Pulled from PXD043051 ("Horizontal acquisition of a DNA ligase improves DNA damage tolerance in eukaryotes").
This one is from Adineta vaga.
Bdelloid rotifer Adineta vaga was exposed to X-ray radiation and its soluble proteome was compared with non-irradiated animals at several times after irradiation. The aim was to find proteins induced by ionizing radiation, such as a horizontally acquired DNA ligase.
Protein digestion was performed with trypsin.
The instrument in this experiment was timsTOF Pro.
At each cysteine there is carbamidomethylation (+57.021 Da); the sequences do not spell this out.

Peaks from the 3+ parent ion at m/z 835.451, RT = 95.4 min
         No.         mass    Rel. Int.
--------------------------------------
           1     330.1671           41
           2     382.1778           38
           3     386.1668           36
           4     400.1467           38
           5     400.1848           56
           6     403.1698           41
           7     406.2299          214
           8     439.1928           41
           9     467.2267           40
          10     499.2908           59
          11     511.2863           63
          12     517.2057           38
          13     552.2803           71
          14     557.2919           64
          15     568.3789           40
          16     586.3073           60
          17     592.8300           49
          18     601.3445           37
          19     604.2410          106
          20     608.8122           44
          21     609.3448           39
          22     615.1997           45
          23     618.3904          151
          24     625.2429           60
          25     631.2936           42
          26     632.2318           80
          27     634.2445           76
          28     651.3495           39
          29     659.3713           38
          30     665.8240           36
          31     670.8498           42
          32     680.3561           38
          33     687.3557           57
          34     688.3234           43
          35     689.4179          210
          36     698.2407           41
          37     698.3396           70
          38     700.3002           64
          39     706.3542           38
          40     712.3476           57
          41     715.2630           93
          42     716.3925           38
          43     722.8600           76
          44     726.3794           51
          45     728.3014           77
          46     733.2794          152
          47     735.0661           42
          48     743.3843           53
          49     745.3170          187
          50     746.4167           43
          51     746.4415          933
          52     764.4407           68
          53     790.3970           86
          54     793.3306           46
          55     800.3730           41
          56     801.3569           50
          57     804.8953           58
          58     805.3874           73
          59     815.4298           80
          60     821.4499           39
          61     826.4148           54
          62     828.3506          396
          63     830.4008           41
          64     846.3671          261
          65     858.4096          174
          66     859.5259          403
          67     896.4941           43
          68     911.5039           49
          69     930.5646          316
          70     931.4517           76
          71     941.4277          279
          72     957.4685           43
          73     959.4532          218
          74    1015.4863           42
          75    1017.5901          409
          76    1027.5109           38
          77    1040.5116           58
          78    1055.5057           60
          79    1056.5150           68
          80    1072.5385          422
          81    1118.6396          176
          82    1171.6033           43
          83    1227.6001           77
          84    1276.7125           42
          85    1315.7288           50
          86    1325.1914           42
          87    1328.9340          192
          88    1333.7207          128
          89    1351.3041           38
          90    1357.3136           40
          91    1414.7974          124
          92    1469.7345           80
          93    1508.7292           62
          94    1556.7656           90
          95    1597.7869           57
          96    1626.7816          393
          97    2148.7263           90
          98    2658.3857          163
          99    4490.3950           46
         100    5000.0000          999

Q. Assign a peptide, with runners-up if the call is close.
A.
- TIDDCQLLIVGGTTSALGAILSASK	almost certain

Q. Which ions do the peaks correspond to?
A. b3 = 330.1671, internal DCQL = 517.2057, y6 = 618.3904, y7 = 689.4179, b6-H2O = 715.2630, b6 = 733.2794, y8 = 746.4415, y17-H2O²⁺ = 764.4407, b7-H2O = 828.3506, b7 = 846.3671, y9 = 859.5259, y10 = 930.5646, a8 = 931.4517, b8-H2O = 941.4277, b8 = 959.4532, y11 = 1017.5901, b9-NH3 = 1055.5057, b9-NH3 M+1 = 1056.5150, b9 = 1072.5385, y12 = 1118.6396, b10 = 1171.6033, y14 = 1276.7125, y15-H2O = 1315.7288, y15 = 1333.7207, y16-H2O = 1414.7974, b14-H2O = 1469.7345, b15-H2O = 1556.7656

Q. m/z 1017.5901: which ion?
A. The peak at m/z 1017.5901 comes from y11, that is, the last 11 residues (SALGAILSASK), charge 1+.

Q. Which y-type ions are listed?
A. y6, y7, y8, y9, y10, y11, y12, y14 and y15.